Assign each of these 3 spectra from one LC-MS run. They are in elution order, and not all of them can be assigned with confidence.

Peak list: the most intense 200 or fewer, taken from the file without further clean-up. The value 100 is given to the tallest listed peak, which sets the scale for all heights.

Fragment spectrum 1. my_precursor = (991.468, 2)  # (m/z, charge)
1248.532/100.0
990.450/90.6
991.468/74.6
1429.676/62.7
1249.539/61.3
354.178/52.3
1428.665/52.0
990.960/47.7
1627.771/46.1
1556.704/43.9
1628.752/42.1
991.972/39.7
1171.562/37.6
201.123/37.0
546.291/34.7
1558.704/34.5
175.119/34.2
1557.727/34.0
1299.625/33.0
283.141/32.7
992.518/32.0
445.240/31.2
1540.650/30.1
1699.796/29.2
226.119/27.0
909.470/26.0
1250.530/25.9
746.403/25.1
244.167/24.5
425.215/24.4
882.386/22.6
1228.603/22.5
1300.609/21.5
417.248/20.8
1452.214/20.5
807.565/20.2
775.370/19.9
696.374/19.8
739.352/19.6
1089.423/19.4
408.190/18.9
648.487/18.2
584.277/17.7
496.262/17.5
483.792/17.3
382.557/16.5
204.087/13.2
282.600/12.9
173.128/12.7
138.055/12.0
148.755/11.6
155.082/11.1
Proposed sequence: GPQAAQ[Deamidated]EQDFYTVELER
Probability: 75%
Alternative assignments: GPQAAQEQDFYTVELER isolated at M+1 25%
A deamidated peptide is hard to tell from a heavier isotope of the unmodified one.
Protein match: Membrane-associated guanylate kinase, WW and PDZ domain-containing protein 1 (Magi1, Q6RHR9)
Fragment assignments (best match): precursor 2+ at 991.468, y11 iso1 at 1429.676, b4 at 354.178, y11 at 1428.665, y13 at 1628.752, precursor 2+ iso1 at 991.972, y9 at 1171.562, int. TV at 201.123, y4 at 546.291, y1 at 175.119, y12 at 1557.727, y10 at 1299.625, b3 at 283.141, y14 at 1699.796, int. PQ at 226.119, y7 at 909.470, y6 at 746.403, b5 at 425.215, y3 at 417.248, b5-NH3 at 408.190, int. TV-CO at 173.128, b2 at 155.082

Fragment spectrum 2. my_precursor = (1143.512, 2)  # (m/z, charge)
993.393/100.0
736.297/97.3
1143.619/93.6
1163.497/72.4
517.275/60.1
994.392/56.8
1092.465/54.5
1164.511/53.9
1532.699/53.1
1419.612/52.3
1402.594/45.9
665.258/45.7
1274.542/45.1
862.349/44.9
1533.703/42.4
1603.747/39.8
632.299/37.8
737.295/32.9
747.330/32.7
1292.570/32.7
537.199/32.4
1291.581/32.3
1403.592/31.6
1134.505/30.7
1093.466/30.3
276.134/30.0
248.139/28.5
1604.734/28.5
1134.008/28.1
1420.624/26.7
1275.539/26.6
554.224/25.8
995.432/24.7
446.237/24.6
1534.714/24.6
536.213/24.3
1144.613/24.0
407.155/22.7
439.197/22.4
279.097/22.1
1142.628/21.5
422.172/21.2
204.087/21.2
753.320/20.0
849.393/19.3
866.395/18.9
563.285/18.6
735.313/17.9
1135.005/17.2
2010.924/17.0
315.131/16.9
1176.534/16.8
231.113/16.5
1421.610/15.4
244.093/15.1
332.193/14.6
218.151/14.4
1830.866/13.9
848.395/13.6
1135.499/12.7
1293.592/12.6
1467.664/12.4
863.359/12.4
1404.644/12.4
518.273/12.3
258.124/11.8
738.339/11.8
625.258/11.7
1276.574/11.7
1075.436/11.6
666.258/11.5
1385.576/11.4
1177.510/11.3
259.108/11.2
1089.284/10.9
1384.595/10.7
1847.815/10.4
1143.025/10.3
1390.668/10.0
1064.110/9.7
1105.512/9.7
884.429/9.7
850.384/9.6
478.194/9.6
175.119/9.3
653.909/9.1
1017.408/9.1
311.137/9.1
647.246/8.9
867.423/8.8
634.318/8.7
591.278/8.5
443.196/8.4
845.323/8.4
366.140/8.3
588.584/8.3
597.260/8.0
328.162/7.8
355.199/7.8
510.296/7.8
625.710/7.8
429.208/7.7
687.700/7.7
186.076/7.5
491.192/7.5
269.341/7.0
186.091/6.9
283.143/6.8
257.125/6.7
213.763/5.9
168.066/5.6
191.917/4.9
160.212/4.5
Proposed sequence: QFYDQALQQAVMDDDANNAK isolated at M+1
Probability: 90%
Protein match: CD81 antigen (Cd81, P35762)
Fragment assignments: y9 at 993.393, b6-NH3 at 736.297, y11 at 1163.497, y5 at 517.275, y9 iso1 at 994.392, y10 at 1092.465, y11 iso1 at 1164.511, y14 at 1532.699, y13 at 1419.612, y13-NH3 at 1402.594, b5-NH3 at 665.258, y12-NH3 at 1274.542, y8 at 862.349, y14 iso1 at 1533.703, y15 at 1603.747, y6 at 632.299, b6-NH3 iso1 at 737.295, y7 at 747.330, b4-NH3 at 537.199, y13-NH3 iso1 at 1403.592, precursor-H2O 2+ iso1 at 1134.505, y10 iso1 at 1093.466, b2 at 276.134, a2 at 248.139, precursor-H2O 2+ at 1134.008, y13 iso1 at 1420.624, y12-NH3 iso1 at 1275.539, b4 at 554.224, y4 at 446.237, y14 iso2 at 1534.714, b4-H2O at 536.213, int. YDQ at 407.155, b3 at 439.197, int. YD at 279.097, b3-NH3 at 422.172, b6 at 753.320, b7-H2O iso1 at 849.393, b7 at 866.395, b6-H2O at 735.313, precursor-H2O 2+ iso2 at 1135.005, int. DQA at 315.131, b10-NH3 at 1176.534, int. DQ at 244.093, y3 at 332.193, y2 at 218.151, b7-H2O at 848.395, precursor-H2O 2+ iso3 at 1135.499, y8 iso1 at 863.359, y5 iso1 at 518.273, b2-H2O at 258.124, y10-NH3 at 1075.436, b5-NH3 iso1 at 666.258, b2-NH3 at 259.108, int. YDQA at 478.194, int. FY at 311.137, y8-NH3 at 845.323, int. QQA at 328.162, y4-NH3 at 429.208, int. FY-CO at 283.143, int. QQ at 257.125

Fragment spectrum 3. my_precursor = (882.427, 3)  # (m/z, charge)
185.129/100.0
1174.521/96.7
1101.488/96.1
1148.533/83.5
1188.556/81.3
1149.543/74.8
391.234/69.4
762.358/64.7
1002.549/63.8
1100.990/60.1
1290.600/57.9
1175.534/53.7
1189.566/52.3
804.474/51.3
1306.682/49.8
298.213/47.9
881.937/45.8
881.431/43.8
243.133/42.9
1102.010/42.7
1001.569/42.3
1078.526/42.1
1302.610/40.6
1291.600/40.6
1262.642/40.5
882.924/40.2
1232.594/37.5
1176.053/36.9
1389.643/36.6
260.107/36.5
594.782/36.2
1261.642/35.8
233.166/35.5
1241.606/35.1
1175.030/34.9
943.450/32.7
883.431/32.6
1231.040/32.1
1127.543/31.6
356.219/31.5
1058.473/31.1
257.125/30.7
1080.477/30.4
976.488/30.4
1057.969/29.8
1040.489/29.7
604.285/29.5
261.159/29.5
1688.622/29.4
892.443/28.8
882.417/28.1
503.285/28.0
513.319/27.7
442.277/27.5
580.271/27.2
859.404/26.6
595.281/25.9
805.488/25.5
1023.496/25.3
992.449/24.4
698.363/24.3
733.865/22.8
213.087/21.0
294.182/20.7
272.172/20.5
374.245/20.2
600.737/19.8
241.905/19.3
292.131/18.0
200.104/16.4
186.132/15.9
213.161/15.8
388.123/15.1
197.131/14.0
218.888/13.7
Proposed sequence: ALLFSNNSQ[Deamidated]ELHPDPFQAEDPFK
Probability: 30%
Alternative assignments: ALLFSN[Deamidated]NSQELHPDPFQAEDPFK 30%; ALLFSNN[Deamidated]SQELHPDPFQAEDPFK 25%
Too few site-determining ions to place the modification firmly.
Protein match: Epidermal growth factor receptor substrate 15-like 1 (Eps15l1, Q60902)
Fragment assignments (best match): b2 at 185.129, y20 2+ at 1174.521, y19 2+ iso1 at 1101.488, y3 at 391.234, y13-NH3 2+ at 762.358, y19 2+ at 1100.990, y11 at 1290.600, y20 2+ iso2 at 1175.534, b3 at 298.213, y9 at 1078.526, y11 iso1 at 1291.600, y20 2+ iso1 at 1175.030, b9 at 976.488, precursor 3+ at 882.417, y2 at 294.182, int. LLF at 374.245, b2 iso1 at 186.132

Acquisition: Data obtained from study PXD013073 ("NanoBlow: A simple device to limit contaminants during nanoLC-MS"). Material from Mus musculus was analysed. Conditions of this sample: material: brain tryptic digest; dose: 100 ng peptide injected. The digest was prepared with trypsin. Measured on Q Exactive (HCD).